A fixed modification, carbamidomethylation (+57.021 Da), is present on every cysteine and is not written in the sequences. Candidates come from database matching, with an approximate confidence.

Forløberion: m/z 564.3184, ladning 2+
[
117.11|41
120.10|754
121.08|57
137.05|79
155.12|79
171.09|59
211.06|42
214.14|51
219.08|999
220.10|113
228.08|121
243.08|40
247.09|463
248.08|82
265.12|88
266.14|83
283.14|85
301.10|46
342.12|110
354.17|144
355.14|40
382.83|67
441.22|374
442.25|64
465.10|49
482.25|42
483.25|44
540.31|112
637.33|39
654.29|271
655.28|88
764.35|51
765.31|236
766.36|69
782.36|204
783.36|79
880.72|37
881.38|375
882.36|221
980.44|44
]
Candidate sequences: {"FVVQNVSAQK(+8.01)": "99%"}
Mass error: -0.3 ppm
Explained intensity: 71%
Measured neutral mass: 1126.622 Da
Stretches of unproven order: none
Marked peaks: 219.08 (a2), 247.09 (b2), 881.38 (y8), 441.22 (y4), 654.29 (y6), 765.31 (y7-NH3), 882.36 (y8 13C), 782.36 (y7), 354.17 (y3), 540.31 (y5), 655.28 (y6 13C), 265.12 (y2-H2O), 283.14 (y2), 783.36 (y7 13C), 155.12 (y1), 137.05 (y1-H2O), 766.36 (y7-NH3 13C), 382.83 (y7-H2O++), 442.25 (y4 13C), 764.35 (y7-H2O), 980.44 (y9), 355.14 (y3 13C), 637.33 (y6-NH3)

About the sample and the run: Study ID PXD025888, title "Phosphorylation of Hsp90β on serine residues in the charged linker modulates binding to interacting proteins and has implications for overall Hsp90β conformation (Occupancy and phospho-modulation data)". Sample species: Homo sapiens. Spectra from Orbitrap Fusion. Fragment masses are of low resolution, good to about 0.5 m/z.